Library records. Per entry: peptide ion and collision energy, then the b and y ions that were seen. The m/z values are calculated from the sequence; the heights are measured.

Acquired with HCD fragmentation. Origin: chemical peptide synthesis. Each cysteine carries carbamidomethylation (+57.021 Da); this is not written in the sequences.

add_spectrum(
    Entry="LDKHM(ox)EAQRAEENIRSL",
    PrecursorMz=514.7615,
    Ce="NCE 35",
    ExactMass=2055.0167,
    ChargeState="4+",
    moz=np.array([648.318,567.278,643.844,708.365,609.976,781.883,110.071,850.413,608.326,642.315,602.362,375.235,488.319,229.118,132.102,731.405,494.272,219.134,544.296,561.270,931.484,247.640,385.679,466.246,727.838,784.860,860.447,321.157,357.213,485.561,523.576,663.317,841.402,521.591,641.308]),
    I=np.array([100,74,46,44,41,31,24,20,19,17,15,14,12,11,9,9,8,7,7,7,5,3,3,3,3,3,3,2,2,2,2,2,2,1,1]),
    assignment=["y16 3+","y14 3+","y11 2+","y12 2+","y15 3+","y13 2+","immonium H","y14 2+","y10 2+","b16 3+","y5","y3","y4","b2","y1","y6","b4","y2","y9 2+","b14 3+","y8","b4 2+","b6 2+","y8 2+","b12 2+","b13 2+","y7","b5 2+","b3","b12 3+","b13 3+","b11 2+","b14 2+","y13 3+","b5"]
)

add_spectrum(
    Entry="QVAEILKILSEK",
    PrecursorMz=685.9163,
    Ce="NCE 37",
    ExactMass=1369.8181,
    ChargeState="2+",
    moz=np.array([1143.698,363.187,830.535,717.451,476.271,589.356,228.134,147.113,943.619,1072.661,572.353,276.155,299.171,428.214,541.298,472.313,536.834,1242.767,415.771,621.887,895.561,612.864]),
    I=np.array([100,98,98,87,82,82,63,61,46,37,25,22,22,21,10,9,7,7,6,4,4,3]),
    assignment=["y10","y3","y7","y6","y4","y5","b2","y1","y8","y9","y10 2+","y2","b3","b4","b5","y8 2+","y9 2+","y11","y7 2+","y11 2+","b8","b11 2+"]
)

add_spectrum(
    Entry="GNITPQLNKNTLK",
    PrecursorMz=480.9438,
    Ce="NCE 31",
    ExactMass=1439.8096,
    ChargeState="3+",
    moz=np.array([528.314,578.838,172.072,830.509,717.425,147.113,479.788,1055.621,635.380,958.568,260.197,475.287,285.156,603.382,361.245,386.203]),
    I=np.array([100,35,22,14,8,7,6,6,5,5,3,3,2,2,1,1]),
    assignment=["y9 2+","y10 2+","b2","y7","y6","y1","y8 2+","y9","y11 2+","y8","y2","y4","b3","y5","y3","b4"]
)

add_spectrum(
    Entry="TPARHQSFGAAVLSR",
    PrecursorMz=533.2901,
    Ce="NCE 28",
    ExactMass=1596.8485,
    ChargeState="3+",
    moz=np.array([673.399,389.701,700.381,545.341,820.468,748.908,346.185,491.746,563.305,474.303,907.500,375.235,562.783,616.378,463.236,612.318,664.863,691.363,199.108,262.151,175.119,426.246,586.812,778.395,282.156,410.737,1035.558,668.860,1053.522,237.655]),
    I=np.array([100,60,51,49,41,36,35,34,34,32,32,27,26,26,20,9,8,8,7,7,6,6,6,5,4,3,3,2,2,1]),
    assignment=["y7","b7 2+","y13 2+","y5","y8","y14 2+","b6 2+","b9 2+","b5","y4","y9","y3","b11 2+","y6","b8 2+","b12 2+","y12 2+","b6","b2","y2","y1","b4","y11 2+","b7","b5 2+","y8 2+","y10","b13 2+","b10","y4 2+"]
)

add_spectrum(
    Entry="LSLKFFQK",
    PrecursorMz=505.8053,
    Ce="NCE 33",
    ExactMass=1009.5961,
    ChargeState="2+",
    moz=np.array([569.308,449.263,697.403,897.519,810.487,201.123,147.113,422.240,405.747,275.171,589.371,736.439,349.205,864.498,442.302]),
    I=np.array([100,92,89,88,63,51,47,37,25,22,21,17,13,10,9]),
    assignment=["y4","y7 2+","y5","y7","y6","b2","y1","y3","y6 2+","y2","b5","b6","y5 2+","b7","b4"]
)